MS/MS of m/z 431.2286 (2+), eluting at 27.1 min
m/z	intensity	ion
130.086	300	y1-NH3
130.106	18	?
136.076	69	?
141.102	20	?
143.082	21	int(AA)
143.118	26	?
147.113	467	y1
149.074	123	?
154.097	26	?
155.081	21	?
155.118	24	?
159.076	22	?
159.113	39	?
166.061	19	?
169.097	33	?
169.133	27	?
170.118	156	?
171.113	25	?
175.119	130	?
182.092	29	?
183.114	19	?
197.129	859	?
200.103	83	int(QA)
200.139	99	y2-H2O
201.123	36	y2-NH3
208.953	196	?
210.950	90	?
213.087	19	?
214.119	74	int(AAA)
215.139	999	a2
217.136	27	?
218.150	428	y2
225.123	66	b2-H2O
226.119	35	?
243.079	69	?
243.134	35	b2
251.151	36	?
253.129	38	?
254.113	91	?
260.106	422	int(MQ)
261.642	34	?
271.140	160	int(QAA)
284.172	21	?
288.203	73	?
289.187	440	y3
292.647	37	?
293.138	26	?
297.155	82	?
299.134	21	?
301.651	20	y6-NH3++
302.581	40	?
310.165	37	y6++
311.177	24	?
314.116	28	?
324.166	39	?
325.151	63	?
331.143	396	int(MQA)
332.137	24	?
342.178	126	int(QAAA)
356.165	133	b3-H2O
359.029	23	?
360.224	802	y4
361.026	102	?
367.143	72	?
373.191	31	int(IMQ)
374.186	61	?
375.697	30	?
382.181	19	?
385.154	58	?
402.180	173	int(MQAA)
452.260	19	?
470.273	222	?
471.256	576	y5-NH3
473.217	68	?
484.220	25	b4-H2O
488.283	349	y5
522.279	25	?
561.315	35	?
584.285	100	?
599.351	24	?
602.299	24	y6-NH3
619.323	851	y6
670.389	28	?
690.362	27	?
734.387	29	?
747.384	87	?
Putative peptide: EIMQAAAK
ID confidence: confident
Molecular formula: C36H64N10O12S | Calculated mass: 860.4426 Da | Error: +0.1 ppm | Matched intensity: 65% | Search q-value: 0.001 | Protein: Aldehyde dehydrogenase 1 (KK1_016102, A0A151T3I7) | Residues: 254-261 | Measured neutral mass: 860.443 Da | Residues the ladder does not order: E1-I2

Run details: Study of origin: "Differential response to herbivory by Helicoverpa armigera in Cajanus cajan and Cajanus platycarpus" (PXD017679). The biological material was derived from Cajanus cajan. Conditions of this sample: material: leaf. Proteolysis: trypsin. Acquisition instrument: Q Exactive HF.